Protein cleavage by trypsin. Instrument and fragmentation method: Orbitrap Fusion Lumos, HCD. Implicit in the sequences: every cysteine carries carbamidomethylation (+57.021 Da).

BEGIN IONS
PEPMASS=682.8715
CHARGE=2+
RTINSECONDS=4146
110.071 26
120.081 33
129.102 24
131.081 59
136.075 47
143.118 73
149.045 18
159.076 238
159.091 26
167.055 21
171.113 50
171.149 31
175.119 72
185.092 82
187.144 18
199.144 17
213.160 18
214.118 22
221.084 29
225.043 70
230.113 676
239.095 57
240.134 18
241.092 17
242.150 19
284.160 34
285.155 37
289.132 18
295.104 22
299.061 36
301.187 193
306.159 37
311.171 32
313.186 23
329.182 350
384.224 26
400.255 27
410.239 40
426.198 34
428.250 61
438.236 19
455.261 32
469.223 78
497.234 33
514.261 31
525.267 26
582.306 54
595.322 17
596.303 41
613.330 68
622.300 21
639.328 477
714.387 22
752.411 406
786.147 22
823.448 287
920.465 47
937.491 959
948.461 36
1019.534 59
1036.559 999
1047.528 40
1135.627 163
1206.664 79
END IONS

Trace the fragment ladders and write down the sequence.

The precursor ion at m/z 682.8715 carries charge 2+, so its neutral mass is 1363.728 Da.

In the y series, reading runs from the C-terminus and begins at water plus a proton (19.018):
y1 175.119: +156.101 = R
y2 306.159: +131.040 = M
y3 469.223: +163.064 = Y
y4 582.306: +113.083 = L/I
y5 639.328: +57.022 = G
y6 752.411: +113.083 = L/I
y7 823.448: +71.037 = A
y8 937.491: +114.043 = N
y9 1036.559: +99.068 = V
y10 1135.627: +99.068 = V
y11 1206.664: +71.037 = A
Remainder from the last y ion to MH+: 158.07 = maybe A + S, or G + T; order not shown

b-ion series, N-terminus onward, starting at 1.007 (a proton):
b2 159.076: +158.069 = maybe A + S, or G + T; order not shown
b3 230.113: +71.037 = A
b4 329.182: +99.069 = V
b5 428.250: +99.068 = V
b7 613.330: +185.080 = maybe A + N, or G + Q; order not shown

The steps fix {158.069}AVVNALGLYMR, where a mass stands for residues that they leave open. I and L are not distinguished.

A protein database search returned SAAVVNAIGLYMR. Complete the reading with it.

The gap of 158.069 is SA, calculated 158.069.
Whole peptide: calculated 1363.728 Da, measured 1363.728.

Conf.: 99%
Fragment assignments:
175.12  y1
306.16  y2
469.22  y3
582.31  y4
639.33  y5
752.41  y6
823.45  y7
937.49  y8
1036.56  y9
1135.63  y10
1206.66  y11
159.08  b2
230.11  b3
329.18  b4
428.25  b5
613.33  b7
289.13  y2-17
622.30  y5-17
920.47  y8-17
1019.53  y9-17
311.17  b4-18
410.24  b5-18
525.27  b6-17
595.32  b7-18
596.30  b7-17
131.08  a2
301.19  a4
400.26  a5
143.12  int(AV-28)
171.11  int(AV)
171.15  int(VV-28)
199.14  int(VV)
214.12  int(VN)
242.15  int(AAV)
285.16  int(VNA)
313.19  int(VVN)
384.22  int(AVVN)
136.08  imm Y